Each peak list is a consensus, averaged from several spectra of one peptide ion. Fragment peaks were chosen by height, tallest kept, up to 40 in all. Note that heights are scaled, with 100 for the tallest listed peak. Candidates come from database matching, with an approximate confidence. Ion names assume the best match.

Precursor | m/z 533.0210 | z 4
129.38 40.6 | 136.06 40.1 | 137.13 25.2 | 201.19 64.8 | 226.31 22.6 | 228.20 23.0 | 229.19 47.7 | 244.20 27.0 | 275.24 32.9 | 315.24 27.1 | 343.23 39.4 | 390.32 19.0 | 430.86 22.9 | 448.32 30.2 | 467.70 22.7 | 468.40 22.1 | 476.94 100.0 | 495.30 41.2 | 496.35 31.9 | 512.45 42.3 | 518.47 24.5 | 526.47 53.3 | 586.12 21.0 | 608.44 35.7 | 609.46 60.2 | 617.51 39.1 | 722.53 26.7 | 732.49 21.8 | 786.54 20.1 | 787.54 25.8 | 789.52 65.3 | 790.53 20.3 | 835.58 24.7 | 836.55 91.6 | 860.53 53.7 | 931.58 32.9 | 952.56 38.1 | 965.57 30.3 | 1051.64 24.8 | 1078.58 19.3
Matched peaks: y2 = 275.24 | a4 = 315.24 | b4 = 343.23 | y3 = 390.32 | y8^2 = 430.86 | b9^2 = 448.32 | b10^2 = 476.94 | y4 = 518.47 | b11^2 = 526.47 | y5 = 617.51 | y14-H2O^2 = 722.53 | y6 = 732.49 | y7 = 789.52 | y7+i = 790.53 | y8 = 860.53 | y9 = 931.58 | b10 = 952.56 | b11 = 1051.64 | y10 = 1078.58
Best hit: PGSTHTSVQGVFAAGDVQDKK
Certainty: 0.99
Modified residues: none; Elemental formula: C91H145N27O32; Explained intensity: 48%; Stretches of unproven order: P1-T4, H5-Q9

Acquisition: Sample species: Zea mays. Ions fragmented via HCD. Expect fragment mass errors of up to 0.5 m/z.